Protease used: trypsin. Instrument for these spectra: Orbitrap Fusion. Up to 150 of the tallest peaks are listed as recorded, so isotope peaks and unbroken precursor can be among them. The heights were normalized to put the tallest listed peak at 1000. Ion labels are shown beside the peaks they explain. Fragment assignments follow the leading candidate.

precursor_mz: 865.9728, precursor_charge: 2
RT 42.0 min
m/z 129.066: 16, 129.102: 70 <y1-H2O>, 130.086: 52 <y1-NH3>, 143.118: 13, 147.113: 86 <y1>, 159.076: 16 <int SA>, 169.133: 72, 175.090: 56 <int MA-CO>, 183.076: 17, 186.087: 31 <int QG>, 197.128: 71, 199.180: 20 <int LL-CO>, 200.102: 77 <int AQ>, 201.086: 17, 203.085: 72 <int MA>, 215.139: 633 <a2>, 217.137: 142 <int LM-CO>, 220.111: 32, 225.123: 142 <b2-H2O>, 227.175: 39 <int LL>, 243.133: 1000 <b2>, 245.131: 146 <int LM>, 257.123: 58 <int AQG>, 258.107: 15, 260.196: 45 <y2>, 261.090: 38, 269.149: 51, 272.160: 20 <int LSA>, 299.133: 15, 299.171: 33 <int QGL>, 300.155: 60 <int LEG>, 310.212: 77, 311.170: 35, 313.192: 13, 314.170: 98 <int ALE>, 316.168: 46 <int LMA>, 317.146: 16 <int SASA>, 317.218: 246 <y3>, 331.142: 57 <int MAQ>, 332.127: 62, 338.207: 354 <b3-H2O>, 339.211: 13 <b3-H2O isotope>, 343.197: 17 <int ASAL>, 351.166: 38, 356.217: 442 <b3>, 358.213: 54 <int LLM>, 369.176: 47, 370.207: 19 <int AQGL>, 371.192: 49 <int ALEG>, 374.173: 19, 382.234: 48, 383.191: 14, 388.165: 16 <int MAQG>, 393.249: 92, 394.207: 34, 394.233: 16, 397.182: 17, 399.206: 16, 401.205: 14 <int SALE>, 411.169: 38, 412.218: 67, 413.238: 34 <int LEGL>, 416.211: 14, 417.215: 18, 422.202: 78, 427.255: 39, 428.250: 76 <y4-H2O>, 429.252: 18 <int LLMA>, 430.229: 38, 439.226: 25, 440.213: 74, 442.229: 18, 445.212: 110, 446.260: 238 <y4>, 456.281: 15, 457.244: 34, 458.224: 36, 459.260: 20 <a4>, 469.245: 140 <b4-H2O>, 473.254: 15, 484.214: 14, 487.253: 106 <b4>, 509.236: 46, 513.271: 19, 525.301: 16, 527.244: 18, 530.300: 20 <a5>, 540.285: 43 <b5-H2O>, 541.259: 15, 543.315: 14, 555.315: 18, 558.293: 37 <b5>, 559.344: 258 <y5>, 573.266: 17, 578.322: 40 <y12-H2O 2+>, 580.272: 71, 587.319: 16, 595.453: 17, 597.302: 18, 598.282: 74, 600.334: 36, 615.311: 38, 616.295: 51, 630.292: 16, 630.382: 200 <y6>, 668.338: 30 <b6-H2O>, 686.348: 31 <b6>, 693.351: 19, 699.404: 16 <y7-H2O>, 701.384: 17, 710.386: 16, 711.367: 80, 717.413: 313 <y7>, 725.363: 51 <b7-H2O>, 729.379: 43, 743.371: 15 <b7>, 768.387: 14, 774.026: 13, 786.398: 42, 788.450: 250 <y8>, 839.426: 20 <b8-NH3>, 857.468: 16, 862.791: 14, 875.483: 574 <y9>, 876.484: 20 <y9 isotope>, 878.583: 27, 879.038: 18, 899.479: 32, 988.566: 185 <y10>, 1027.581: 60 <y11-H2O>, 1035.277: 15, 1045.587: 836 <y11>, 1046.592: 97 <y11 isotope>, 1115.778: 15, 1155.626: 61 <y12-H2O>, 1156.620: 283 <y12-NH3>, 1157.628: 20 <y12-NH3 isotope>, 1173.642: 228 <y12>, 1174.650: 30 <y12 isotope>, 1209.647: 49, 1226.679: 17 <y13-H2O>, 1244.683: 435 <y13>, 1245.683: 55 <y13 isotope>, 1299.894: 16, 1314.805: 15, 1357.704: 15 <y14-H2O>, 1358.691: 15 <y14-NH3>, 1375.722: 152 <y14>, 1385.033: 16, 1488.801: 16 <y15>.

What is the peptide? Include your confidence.
ELLMAQGLSASALEGLK [99%]

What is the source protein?
Kinesin-like protein KIF1C (KIF1C, O43896), residues 375 to 391.

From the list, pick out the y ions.
y1, y2, y3, y4, y5, y6, y7, y8, y9, y10, y11, y12, y13, y14 and y15.

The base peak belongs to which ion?
m/z 243.133, ion b2, the first 2 residues (EL), charge 1+.

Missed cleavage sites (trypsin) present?
No missed sites.